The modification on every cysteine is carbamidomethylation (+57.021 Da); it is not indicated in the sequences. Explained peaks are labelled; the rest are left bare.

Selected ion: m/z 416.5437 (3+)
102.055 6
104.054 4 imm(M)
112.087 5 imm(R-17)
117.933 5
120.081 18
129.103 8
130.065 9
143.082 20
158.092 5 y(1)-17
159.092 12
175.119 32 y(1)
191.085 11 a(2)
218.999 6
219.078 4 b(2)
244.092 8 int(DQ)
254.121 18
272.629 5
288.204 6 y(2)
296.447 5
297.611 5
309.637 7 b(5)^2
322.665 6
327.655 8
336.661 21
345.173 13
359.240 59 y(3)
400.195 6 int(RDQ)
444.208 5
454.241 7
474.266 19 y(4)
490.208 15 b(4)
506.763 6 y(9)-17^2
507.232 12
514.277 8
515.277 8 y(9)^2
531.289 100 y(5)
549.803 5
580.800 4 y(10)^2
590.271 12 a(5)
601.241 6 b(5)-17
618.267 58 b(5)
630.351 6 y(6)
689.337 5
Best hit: SMRDQVGDAIR [near certain]
Mods: none | Elemental formula: C49H86N18O18S | Calculated monoisotopic mass: 1246.6088 Da | Error: +0.4 ppm | Intensity explained: 65% | Backbone bonds with an ion: 9 of 10

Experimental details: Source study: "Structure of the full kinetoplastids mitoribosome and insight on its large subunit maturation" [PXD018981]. Species listed for the study: Leishmania tarentolae and Trypanosoma cruzi cruzi. Digestion protease: trypsin. The mass spectrometer was Q Exactive.